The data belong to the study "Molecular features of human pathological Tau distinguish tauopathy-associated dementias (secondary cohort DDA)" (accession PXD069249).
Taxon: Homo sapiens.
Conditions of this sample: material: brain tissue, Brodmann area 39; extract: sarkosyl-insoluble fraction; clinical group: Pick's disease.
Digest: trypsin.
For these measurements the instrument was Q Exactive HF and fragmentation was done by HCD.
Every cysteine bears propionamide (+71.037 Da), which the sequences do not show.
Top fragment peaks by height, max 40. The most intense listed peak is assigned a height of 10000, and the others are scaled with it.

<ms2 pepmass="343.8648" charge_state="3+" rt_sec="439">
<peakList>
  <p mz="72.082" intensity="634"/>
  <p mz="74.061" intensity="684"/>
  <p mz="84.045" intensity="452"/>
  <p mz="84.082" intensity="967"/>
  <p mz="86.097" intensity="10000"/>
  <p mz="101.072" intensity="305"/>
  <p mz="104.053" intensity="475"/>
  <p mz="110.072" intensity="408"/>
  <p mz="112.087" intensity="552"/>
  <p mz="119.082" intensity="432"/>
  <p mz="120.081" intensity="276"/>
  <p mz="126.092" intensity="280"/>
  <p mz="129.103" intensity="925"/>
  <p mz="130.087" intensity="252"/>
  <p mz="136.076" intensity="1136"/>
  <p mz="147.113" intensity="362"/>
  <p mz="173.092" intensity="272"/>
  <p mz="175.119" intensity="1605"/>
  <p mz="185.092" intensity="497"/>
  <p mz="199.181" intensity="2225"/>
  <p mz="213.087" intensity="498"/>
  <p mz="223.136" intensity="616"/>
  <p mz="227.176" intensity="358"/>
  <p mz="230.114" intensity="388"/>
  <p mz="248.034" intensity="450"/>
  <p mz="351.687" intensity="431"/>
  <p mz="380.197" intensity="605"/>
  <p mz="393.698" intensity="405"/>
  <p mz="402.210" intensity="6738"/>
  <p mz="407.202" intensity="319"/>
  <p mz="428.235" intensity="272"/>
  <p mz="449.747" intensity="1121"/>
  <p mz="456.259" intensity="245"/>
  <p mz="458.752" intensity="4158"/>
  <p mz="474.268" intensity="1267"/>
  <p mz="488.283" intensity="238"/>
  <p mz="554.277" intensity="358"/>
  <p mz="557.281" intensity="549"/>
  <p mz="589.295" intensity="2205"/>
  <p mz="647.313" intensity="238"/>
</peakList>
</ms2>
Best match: LLTQENRR
Certainty: near certain
Next best: none close
PTMs: none
Molecular formula: C42H76N16O14
Calculated monoisotopic mass: 1028.5727 Da
Error: -0.1 ppm
Intensity explained: 70%
Bonds covered: 5 of 7
From protein: Glycogen debranching enzyme (AGL, P35573)
Location: 316-323
Measured neutral mass: 1028.573 Da
Ion assignments:
T immonium 74.061
E-H2O immonium 84.045
L/I immonium 86.097
Q immonium 101.072
R-NH3 immonium 112.087
y1 175.119
a2 199.181
y3^2 223.136
b2 227.176
int(TQ) 230.114
y5^2 351.687
y6-NH3^2 393.698
y6^2 402.210
b7^2 428.235
y7-H2O^2 449.747
y7^2 458.752
y4-NH3 557.281